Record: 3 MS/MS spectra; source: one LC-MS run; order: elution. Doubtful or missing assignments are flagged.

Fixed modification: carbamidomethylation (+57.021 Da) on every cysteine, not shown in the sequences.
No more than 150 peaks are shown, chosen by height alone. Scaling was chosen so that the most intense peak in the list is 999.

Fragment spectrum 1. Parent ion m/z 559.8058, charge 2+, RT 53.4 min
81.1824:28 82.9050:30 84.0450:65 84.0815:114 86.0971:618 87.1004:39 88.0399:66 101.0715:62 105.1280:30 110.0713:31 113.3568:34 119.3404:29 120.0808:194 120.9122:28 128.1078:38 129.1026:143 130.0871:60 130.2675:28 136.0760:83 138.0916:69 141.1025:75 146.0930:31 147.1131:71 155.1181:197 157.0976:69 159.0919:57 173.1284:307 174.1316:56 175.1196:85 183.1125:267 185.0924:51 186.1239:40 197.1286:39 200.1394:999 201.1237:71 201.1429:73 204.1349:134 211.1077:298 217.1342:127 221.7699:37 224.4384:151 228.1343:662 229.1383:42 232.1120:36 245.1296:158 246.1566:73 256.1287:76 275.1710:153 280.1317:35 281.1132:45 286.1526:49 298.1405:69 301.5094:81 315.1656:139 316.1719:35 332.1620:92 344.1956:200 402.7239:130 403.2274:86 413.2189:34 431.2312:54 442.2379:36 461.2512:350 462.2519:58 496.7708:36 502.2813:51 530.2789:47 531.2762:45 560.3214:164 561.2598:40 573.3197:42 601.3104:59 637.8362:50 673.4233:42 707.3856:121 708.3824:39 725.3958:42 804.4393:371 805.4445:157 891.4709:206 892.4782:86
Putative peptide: NLSPFVWAGK (99%)
Modifications: none
Observed mass: 1117.597 Da
Marked peaks: 147.1131: y1+, 204.1349: y2+, 275.1710: y3+, 461.2512: y4+, 707.3856: y6+, 804.4393: y7+, 402.7239: y7++, 891.4709: y8+, 228.1343: b2+, 315.1656: b3+, 129.1026: y1-H2O+, 130.0871: y1-NH3+, 186.1239: y2-H2O+, 211.1077: b2-NH3+, 298.1405: b3-NH3+, 200.1394: a2+, 157.0976: int SP-CO, 173.1284: int LS-CO, 183.1125: int LS-H2O, 185.0924: int SP, 201.1237: int LS, 217.1342: int PF-CO, 245.1296: int PF, 286.1526: int VW, 332.1620: int SPF, 344.1956: int PFV, 431.2312: int SPFV, 530.2789: int PFVW, 601.3104: int PFVWA, 84.0815: K-NH3 immonium, 86.0971: L/I immonium, 120.0808: F immonium, 159.0919: W immonium, 87.1004: L/I immonium isotope, 174.1316: int LS-CO isotope, 201.1429: a2+ isotope, 229.1383: b2+ isotope, 316.1719: b3+ isotope, 403.2274: y7++ isotope, 462.2519: y4+ isotope, 708.3824: y6+ isotope, 805.4445: y7+ isotope, 892.4782: y8+ isotope

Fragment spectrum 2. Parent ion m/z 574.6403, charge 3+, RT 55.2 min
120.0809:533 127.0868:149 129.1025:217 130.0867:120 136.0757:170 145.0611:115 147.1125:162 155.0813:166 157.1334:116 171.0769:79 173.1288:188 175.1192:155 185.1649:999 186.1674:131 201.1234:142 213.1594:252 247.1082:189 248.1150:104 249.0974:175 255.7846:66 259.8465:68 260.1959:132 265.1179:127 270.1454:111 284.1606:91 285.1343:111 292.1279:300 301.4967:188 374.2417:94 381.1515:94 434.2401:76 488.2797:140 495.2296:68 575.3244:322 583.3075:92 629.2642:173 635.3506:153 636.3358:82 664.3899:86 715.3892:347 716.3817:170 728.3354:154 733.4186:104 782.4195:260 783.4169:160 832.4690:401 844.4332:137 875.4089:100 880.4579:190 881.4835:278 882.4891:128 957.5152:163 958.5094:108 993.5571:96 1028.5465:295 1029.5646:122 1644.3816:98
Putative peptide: VLTDQHFVFFNNLK (99%)
Modifications: none
Observed mass: 1720.899 Da
Marked peaks: 147.1125: y1+, 260.1959: y2+, 374.2417: y3+, 488.2797: y4+, 635.3506: y5+, 782.4195: y6+, 881.4835: y7+, 1028.5465: y8+, 583.3075: y9++, 213.1594: b2+, 129.1025: y1-H2O+, 130.0867: y1-NH3+, 185.1649: a2+, 381.1515: int DQH, 120.0809: F immonium, 186.1674: a2+ isotope, 783.4169: y6+ isotope, 882.4891: y7+ isotope

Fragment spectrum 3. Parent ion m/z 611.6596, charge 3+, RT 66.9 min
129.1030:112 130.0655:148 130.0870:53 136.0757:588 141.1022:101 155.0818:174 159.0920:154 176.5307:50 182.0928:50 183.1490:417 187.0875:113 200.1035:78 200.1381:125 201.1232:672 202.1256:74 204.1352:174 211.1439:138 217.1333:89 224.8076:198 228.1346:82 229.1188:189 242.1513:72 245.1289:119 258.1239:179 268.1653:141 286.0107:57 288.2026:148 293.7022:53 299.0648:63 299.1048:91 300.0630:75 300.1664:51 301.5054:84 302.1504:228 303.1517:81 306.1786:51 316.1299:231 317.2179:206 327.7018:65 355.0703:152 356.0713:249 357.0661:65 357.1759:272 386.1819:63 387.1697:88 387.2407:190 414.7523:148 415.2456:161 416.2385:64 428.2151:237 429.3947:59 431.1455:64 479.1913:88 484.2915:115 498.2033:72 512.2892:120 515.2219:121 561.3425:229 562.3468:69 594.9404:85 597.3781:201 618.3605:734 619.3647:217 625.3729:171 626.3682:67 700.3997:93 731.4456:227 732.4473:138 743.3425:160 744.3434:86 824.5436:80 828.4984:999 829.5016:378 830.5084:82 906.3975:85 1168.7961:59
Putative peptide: DLQAWEYVPLGPFLGK (50%); alternatively DIQAWEYVPLGPFLGK (50%)
Observed mass: 1831.957 Da
Marked peaks, assuming the first: 204.1352: y2+, 317.2179: y3+, 561.3425: y5+, 618.3605: y6+, 731.4456: y7+, 828.4984: y8+, 414.7523: y8++, 229.1188: b2+, 357.1759: b3+, 428.2151: b4+, 743.3425: b6+, 906.3975: b7+, 129.1030: y1-H2O+, 130.0870: y1-NH3+, 201.1232: a2+, 155.0818: int GP, 183.1490: int PL-CO, 200.1035: int QA, 211.1439: int PL, 217.1333: int PF-CO, 242.1513: int LQ, 245.1289: int PF, 258.1239: int AW, 268.1653: int PLG, 302.1504: int GPF, 316.1299: int WE, 386.1819: int QAW, 387.1697: int AWE, 479.1913: int WEY, 512.2892: int PLGPF, 515.2219: int QAWE, 625.3729: int PLGPFL, 136.0757: Y immonium, 159.0920: W immonium, 202.1256: a2+ isotope, 303.1517: int GPF isotope, 562.3468: y5+ isotope, 619.3647: y6+ isotope, 732.4473: y7+ isotope, 744.3434: b6+ isotope, 829.5016: y8+ isotope, 830.5084: y8+ 2nd isotope

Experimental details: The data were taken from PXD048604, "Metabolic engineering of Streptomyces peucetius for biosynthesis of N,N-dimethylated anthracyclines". The sample was taken from Streptomyces peucetius subsp. caesius. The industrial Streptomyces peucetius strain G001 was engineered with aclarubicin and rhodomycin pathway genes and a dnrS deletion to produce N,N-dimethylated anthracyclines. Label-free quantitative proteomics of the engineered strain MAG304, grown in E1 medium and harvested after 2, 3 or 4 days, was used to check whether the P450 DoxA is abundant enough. Digested with trypsin. Spectra from Q Exactive HF, fragmentation method HCD.